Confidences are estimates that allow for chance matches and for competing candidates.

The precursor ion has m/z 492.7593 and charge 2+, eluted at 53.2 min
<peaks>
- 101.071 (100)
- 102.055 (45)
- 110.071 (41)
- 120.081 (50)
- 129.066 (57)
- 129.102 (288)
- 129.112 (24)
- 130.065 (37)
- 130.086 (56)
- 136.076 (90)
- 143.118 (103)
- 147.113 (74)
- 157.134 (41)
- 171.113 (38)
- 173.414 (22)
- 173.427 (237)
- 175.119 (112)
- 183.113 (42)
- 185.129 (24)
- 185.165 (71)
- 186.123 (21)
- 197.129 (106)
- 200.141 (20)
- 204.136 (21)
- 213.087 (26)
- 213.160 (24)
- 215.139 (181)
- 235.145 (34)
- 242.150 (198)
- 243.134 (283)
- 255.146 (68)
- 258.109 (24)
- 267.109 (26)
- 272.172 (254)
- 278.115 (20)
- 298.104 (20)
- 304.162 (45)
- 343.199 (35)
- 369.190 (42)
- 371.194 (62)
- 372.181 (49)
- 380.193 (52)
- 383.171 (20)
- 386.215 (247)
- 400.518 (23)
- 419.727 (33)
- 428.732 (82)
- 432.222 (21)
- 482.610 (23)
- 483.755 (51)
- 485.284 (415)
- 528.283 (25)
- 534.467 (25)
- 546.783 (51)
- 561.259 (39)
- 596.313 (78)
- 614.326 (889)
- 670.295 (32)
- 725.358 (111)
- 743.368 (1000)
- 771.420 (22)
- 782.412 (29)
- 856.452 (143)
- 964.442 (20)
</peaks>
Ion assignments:
y(1): 175.119
y(2): 272.172
y(3): 386.215
y(4): 485.284
y(5): 614.326
y(6): 743.368
y(7): 856.452
y(7)^2: 428.732
b(2): 129.066
b(3): 242.150
b(4): 371.194
y(2)-NH3: 255.146
y(3)-NH3: 369.190
y(5)-H2O: 596.313
y(6)-H2O: 725.358
y(7)-H2O^2: 419.727
a(2): 101.071
a(4): 343.199
precursor-H2O^2: 483.755
internal AL-CO: 157.134
internal AL: 185.129
internal LE-CO: 215.139
internal LE: 243.134
imm E: 102.055
imm R: 129.112
Peptide: GALEEVNPR
Match confidence: 99%
Could also be: nothing close
Calculated monoisotopic mass: 983.5036 Da
Explained intensity: 70%
Bond coverage: 7 of 8
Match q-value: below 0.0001
Observed mass: 983.504 Da

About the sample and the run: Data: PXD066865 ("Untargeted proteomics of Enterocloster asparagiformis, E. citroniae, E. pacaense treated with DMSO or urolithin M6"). The sample: material: cell lysate; treatment: vehicle (DMSO); time: 4 h. enzyme=trypsin. The mass spectrometer used for acquisition was Orbitrap Fusion.